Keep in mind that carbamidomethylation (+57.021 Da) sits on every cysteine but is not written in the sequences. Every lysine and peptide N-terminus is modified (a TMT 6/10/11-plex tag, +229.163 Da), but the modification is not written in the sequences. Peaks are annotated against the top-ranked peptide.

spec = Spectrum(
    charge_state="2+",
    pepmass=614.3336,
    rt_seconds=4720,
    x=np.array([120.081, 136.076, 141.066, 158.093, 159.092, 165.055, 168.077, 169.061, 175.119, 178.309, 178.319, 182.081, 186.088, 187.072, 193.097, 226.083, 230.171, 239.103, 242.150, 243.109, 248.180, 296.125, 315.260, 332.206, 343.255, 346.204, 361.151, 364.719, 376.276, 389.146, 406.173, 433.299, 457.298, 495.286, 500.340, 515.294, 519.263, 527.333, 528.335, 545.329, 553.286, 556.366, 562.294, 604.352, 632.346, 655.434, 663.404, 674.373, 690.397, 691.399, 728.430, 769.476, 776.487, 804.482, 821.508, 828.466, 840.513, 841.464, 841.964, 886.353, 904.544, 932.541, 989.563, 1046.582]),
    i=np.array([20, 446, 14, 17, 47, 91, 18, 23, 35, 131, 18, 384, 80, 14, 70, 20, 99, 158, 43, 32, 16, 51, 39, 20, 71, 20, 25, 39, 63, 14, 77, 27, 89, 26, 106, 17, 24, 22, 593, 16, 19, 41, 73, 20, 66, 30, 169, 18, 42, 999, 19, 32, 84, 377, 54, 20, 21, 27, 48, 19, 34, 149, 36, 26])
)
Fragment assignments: 182.081 [y1 +Y], 239.103 [y2 +G], 296.125 [y3 +G], 343.255 [b1 +L], 457.298 [b2 +N], 528.335 [b3 +A], 691.399 [b4 +Y], 804.482 [b5 +I], 932.541 [b6 +Q], 989.563 [b7 +G], 1046.582 [b8 +G], 406.173 [y4-H2O], 674.373 [b4-NH3], 315.260 [a1], 500.340 [a3], 663.404 [a4], 776.487 [a5], 904.544 [a6], 158.093 [int NA-CO], 186.088 [int NA], 242.150 [int IQ], 243.109 [int QGG], 136.076 [imm(Y)], 230.171 [cleaved tag]
Ranked matches: {"LNAYIQGGY": 0.99}
Calculated mass: 1226.6498 Da | Precursor error: +2.3 ppm | Intensity explained: 75% | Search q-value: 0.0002 | Order taken from the database: none

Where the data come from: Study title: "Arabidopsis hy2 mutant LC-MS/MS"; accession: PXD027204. Origin (species): Arabidopsis thaliana. Sample details: strain: Col-4; material: seedlings; genotype: wild type; medium: half-strength Murashige and Skoog, 1% sucrose, agar; fraction: 5. Proteolytic enzyme: trypsin. Instrument and fragmentation method: Orbitrap Fusion Lumos, HCD.